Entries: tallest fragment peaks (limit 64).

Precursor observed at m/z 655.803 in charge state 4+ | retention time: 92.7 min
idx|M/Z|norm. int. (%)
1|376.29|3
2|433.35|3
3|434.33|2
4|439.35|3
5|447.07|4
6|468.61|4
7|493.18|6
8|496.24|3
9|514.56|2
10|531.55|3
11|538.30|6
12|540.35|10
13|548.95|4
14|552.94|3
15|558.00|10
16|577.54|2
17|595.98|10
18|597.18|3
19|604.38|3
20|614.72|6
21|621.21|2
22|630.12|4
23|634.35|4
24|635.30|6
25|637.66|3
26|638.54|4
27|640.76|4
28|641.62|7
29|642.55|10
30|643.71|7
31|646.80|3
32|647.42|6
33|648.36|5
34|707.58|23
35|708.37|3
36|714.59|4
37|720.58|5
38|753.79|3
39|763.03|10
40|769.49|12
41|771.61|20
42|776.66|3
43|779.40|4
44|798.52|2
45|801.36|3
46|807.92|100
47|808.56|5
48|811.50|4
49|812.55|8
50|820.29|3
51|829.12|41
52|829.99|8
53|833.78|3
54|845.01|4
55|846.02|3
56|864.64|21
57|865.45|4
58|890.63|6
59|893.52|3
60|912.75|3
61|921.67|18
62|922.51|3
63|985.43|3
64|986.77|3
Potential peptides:
- YKGLGEMNADQLWETTMNPEHR, 99%
Elemental formula: C112H170N32O37S2; Calculated mass: 2619.1846 Da; Matched intensity: 32%; Bonds covered: 8 of 21; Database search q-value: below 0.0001; Order not fixed by the main ion series: Y1-M7, L12-W13, T15-N18, P19-R22
Labelled peaks:
y4: 538.30
b10++: 540.35
y9++: 558.00
y11++: 707.58
y12++: 771.61
b7: 779.40
y13++: 829.12
y14++: 864.64
b8: 893.52
y15++: 921.67
y8: 985.43

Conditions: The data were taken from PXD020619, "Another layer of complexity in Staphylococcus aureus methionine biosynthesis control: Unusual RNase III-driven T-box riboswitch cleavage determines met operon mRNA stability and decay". Origin (species): Staphylococcus aureus subsp. aureus str. Newman. The study examines how a T-box riboswitch and RNase III/RNase J-mediated RNA decay control the methionine biosynthesis operon metICFE-mdh in Staphylococcus aureus. For proteomics, bacteria grown in chemically defined medium without methionine were given methionine and sampled over time, both for label-free protein quantification and for protein half-life determination by a SILAC-style heavy/light arginine and lysine medium switch. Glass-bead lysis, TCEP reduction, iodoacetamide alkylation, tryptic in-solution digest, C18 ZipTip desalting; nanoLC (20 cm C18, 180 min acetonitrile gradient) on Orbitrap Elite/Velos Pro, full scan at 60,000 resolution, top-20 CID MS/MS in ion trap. Recorded for this sample: strain: Newman; material: cells; medium: chemically defined medium without methionine; treatment: methionine addition after methionine deprivation; dose: 10 mM methionine; time: 240 min after methionine addition; method: Orbitrap Elite, label-free. The proteins were cleaved with trypsin. Ion dissociation was performed by CID. The fragment scans are low resolution (about ±0.5 m/z).